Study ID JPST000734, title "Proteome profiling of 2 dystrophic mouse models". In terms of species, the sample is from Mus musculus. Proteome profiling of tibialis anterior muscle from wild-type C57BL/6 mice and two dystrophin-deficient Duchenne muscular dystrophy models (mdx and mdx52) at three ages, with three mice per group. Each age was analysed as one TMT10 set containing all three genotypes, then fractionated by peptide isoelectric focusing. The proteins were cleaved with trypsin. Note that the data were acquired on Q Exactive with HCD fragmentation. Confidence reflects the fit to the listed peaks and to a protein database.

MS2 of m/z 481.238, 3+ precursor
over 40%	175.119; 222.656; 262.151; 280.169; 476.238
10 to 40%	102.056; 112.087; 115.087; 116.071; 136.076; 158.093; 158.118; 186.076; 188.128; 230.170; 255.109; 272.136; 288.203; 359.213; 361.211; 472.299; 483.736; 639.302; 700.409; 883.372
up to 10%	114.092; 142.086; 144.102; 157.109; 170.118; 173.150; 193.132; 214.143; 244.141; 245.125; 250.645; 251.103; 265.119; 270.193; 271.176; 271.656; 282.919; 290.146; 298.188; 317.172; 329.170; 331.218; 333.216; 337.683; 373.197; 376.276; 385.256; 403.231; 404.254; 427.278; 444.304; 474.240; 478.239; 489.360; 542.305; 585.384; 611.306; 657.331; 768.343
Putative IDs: {"(tmt)-MDYEDDRLR": "secure"}
Mods: a TMT 6/10/11-plex tag on the N-terminus; Cleavages seen: 8 of 8; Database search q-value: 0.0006; Neutral mass: 1440.692 Da
Matched peaks:
mz,ion
280.17,y4++
476.24,b2
175.12,y1
222.66,y3++
136.08,Imm-Y
230.17,tag ion
288.20,y2
112.09,Imm-R-NH3
158.09,y1-NH3
102.06,Imm-E
483.74,y7++
361.21,b1
272.14,internal-DR
639.30,b3
883.37,b5
337.68,y5++
271.66,y4-NH3++
214.14,y3-NH3++
542.31,y4-NH3
427.28,y3-NH3
444.30,y3
768.34,b4
657.33,y5-NH3
333.22,a1
611.31,a3
329.17,y5-NH3++
270.19,y2-H2O
271.18,y2-NH3
244.14,internal-DR-CO
157.11,y1-H2O